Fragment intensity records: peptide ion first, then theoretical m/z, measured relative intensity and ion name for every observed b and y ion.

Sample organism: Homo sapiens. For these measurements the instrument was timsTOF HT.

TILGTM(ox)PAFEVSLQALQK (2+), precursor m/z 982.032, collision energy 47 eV
215.139(33) "b(2)"
275.171(25) "y(2)"
328.223(23) "b(3)"
385.245(22) "b(4)"
388.255(21) "y(3)"
459.293(90) "y(4)"
486.292(44) "b(5)"
587.351(59) "y(5)"
633.328(31) "b(6)"
700.435(17) "y(6)"
730.380(13) "b(7)"
787.467(66) "y(7)"
801.417(39) "b(8)"
886.536(35) "y(8)"
948.486(11) "b(9)"
1015.578(100) "y(9)"
1077.529(28) "b(10)"
1162.647(52) "y(10)"
1176.597(14) "b(11)"
1233.684(14) "y(11)"
1263.629(14) "b(12)"
1330.737(98) "y(12)"
1477.772(12) "y(13)"
1578.820(15) "y(14)"
1635.841(15) "y(15)"

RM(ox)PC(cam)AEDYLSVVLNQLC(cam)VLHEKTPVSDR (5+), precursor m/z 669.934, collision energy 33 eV
281.117(35) "b(4)++"
304.144(56) "b(2)"
316.636(14) "b(5)++"
381.157(13) "b(6)++"
401.197(21) "b(3)"
438.671(43) "b(7)++"
476.246(11) "y(4)"
520.202(28) "b(8)++"
561.227(81) "b(4)"
573.299(12) "y(5)"
576.744(57) "b(9)++"
620.260(37) "b(10)++"
632.264(85) "b(5)"
669.794(14) "b(11)++"
720.867(19) "y(12)++"
761.307(34) "b(6)"
777.409(11) "y(13)++"
841.438(31) "y(14)++"
876.334(100) "b(7)"
896.921(15) "b(15)++"
898.460(17) "y(15)++"
953.464(10) "b(16)++"
955.002(17) "y(16)++"
1004.536(47) "y(17)++"
1039.397(36) "b(8)"
1054.070(49) "y(18)++"
1097.586(34) "y(19)++"
1152.481(11) "b(9)"
1154.128(16) "y(20)++"
1235.660(23) "y(21)++"
1239.513(10) "b(10)"
1293.173(9) "y(22)++"

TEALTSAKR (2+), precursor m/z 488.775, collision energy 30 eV
231.098(22) "b(2)"
302.135(32) "b(3)"
303.214(9) "y(2)"
374.251(30) "y(3)"
415.219(6) "b(4)"
461.283(29) "y(4)"
516.266(7) "b(5)"
562.331(100) "y(5)"
675.415(53) "y(6)"
746.452(92) "y(7)"
875.495(16) "y(8)"

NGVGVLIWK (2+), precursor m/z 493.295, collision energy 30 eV
271.140(46) "b(3)"
333.192(100) "y(2)"
446.276(39) "y(3)"
540.314(65) "b(6)"
559.360(65) "y(4)"
658.429(39) "y(5)"
715.450(55) "y(6)"
814.519(42) "y(7)"
871.540(70) "y(8)"